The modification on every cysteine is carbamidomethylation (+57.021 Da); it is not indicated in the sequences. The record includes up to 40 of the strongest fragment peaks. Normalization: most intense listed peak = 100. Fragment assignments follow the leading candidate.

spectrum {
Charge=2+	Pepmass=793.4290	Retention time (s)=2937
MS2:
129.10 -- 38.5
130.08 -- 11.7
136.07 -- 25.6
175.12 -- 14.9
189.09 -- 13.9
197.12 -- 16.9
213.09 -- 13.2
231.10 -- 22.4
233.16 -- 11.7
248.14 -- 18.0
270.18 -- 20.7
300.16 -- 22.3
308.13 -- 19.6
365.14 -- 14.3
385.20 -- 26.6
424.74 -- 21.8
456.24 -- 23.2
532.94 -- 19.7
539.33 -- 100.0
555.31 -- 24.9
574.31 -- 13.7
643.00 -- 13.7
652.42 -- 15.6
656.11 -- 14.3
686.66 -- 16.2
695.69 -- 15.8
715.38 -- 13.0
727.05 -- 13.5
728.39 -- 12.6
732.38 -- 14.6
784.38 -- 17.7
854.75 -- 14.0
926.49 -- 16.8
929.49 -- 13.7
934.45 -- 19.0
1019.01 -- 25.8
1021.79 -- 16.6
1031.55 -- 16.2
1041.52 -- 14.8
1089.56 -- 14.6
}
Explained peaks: a1 = 129.10, Y immonium = 136.07, y1 = 175.12, b2 = 270.18, b3 = 385.20, b4 = 456.24, y5 = 539.33, b5 = 555.31, y6 = 652.42, y13(2+) = 715.38, b8 = 934.45, y9 = 1031.55
Possible identities:
1) [Carbamyl]-LLDAVDTYIPVPAR	high
Mods: carbamylation on the N-terminus; Monoisotopic mass: 1584.8512 Da; Intensity explained: 43%; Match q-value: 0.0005; Residues the ladder does not order: D6-Y8, P10-A13

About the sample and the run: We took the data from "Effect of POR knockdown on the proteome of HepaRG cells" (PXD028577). Sample species: Homo sapiens. Recorded for this sample: strain: HepaRG; material: differentiated HepaRG cells. Digestion: trypsin. Which instrument? 6550 iFunnel Q-TOF LC/MS.